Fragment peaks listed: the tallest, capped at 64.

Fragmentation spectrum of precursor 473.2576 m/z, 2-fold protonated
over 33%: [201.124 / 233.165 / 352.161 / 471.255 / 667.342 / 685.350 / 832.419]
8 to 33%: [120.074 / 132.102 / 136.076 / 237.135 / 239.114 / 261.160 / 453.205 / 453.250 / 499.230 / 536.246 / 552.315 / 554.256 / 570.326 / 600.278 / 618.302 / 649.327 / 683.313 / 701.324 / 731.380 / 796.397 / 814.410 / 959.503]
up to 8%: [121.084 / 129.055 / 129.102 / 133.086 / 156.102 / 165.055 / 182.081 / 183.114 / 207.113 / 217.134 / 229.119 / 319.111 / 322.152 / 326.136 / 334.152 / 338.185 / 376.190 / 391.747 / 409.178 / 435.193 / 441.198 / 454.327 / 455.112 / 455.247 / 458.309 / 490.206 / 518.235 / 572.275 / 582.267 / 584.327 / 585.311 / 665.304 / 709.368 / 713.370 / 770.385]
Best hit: LFDVHTTL
Assignment confidence: 0.99
Modified residues: none
Molecular formula: C44H68N10O13
Intensity explained: 59%
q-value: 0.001
Protein match: Ciliogenesis and planar polarity effector 1 (CPLANE1, Q9H799)
Position in protein: 1593-1600
Organism: Homo sapiens
Measured neutral mass: 944.501 Da
Order taken from the database: H5-T6
Fragment ions: y1 (132.102), y4 (471.255), y5 (570.326), y6 (685.350), y7 (832.419), b2 (261.160), b3 (376.190), b6 (713.370), b7 (814.410), y4-H2O (453.250), y5-H2O (552.315), y6-H2O (667.342), b7-H2O (796.397), a2 (233.165), int VH (237.135), int HT (239.114), int VHT (338.185), int DVH (352.161), int FDVH (499.230)

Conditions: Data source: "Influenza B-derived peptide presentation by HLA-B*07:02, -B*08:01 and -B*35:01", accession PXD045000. The sample comes from Homo sapiens. Enzyme field: none; sample not digested. Spectrometer: Q Exactive.